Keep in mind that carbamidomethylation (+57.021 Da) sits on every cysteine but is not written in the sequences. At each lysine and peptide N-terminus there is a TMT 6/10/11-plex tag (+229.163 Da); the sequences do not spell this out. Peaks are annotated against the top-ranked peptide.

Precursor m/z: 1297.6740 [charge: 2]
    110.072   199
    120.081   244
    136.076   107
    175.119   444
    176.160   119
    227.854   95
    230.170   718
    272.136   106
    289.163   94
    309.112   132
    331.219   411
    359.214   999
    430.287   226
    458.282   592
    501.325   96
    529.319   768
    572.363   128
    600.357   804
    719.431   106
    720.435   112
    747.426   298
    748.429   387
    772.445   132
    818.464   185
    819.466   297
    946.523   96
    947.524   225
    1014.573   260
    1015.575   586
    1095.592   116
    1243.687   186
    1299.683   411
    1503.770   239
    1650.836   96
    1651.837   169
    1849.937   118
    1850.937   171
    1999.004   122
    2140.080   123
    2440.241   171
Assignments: 175.119 y1 +R, 289.163 y2 +N, 1014.573 y9, 359.214 b1 +E, 458.282 b2 +V, 529.319 b3 +A, 600.357 b4 +A, 747.426 b5 +F, 818.464 b6 +A, 946.523 b7 +Q, 272.136 y2-NH3, 331.219 a1, 430.287 a2, 501.325 a3, 572.363 a4, 719.431 a5, 120.081 immonium F, 230.170 whole tag
Peptide: EVAAFAQFGSDLDAATQQLLNR - 99%
Modifications: only the fixed ones
Molecular formula: C111[13C]4H181N30[15N]O37
Intensity explained: 60%
Backbone bonds with an ion: 10 of 21
Source protein: ATP synthase subunit alpha, mitochondrial (blw, P35381)
Precursor neutral mass: 2593.333 Da

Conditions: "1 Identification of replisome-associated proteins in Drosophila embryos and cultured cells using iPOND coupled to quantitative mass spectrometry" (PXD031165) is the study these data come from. This sample is of Drosophila melanogaster origin. Experimental condition: extract: iPOND streptavidin pull-down of EdU-labelled nascent chromatin; multiplexed conditions: EdU pulse and thymidine chase replicates. The sample was digested using trypsin. These are HCD spectra.